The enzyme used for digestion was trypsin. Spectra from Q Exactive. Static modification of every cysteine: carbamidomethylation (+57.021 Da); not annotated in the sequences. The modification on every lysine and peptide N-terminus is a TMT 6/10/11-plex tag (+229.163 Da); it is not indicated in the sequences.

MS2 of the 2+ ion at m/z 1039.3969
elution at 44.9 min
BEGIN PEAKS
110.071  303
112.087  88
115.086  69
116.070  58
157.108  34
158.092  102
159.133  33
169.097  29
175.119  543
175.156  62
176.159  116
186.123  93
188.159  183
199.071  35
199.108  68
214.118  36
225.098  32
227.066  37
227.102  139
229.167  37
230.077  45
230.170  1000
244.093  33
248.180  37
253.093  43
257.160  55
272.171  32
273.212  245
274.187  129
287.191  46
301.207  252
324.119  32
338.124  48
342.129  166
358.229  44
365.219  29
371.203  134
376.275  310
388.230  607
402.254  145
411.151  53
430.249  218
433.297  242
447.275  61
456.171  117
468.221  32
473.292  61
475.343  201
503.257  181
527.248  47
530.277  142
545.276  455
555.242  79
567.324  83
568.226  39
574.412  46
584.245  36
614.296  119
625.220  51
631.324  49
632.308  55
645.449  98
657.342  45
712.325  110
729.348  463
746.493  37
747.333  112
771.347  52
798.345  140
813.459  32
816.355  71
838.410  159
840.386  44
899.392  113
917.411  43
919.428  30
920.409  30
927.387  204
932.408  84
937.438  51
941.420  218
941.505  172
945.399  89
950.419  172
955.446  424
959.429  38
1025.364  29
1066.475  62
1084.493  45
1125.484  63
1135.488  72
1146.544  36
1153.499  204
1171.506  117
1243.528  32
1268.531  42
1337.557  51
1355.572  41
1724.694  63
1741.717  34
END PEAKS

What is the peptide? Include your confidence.
AEDS(ph)DS(ph)EPEPEDNVR, secure

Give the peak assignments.
230.170 (whole tag); 388.230 (y3); 175.119 (y1); 729.348 (y6); 545.276 (b3); 955.446 (y8); 301.207 (b1); 273.212 (a1); 430.249 (b2); 503.257 (y4); 342.129 (int. PED); 402.254 (a2); 371.203 (y3-NH3); 274.187 (y2); 614.296 (b4-H3PO4); 456.171 (int. PEDN); 712.325 (y6-NH3); 158.092 (y1-NH3); 112.087 (Imm-R-NH3); 555.242 (int. PEDNV); 1066.475 (y9-H2O); 257.160 (y2-NH3); 937.438 (y8-H2O); 1084.493 (y9); 840.386 (y7-H2O); 1268.531 (y11-H3PO4); 568.226 (int. PEPED); 157.108 (y1-H2O); 324.119 (int. PED-H2O); 1025.364 (b7-H3PO4)

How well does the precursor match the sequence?
Taking 1039.3955 as the calculated m/z, the error equals +1.3 ppm.

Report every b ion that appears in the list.
b1, b2 and b3.

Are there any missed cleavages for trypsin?
Missed sites: 0.

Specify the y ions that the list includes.
y1, y2, y3, y4, y6, y8 and y9.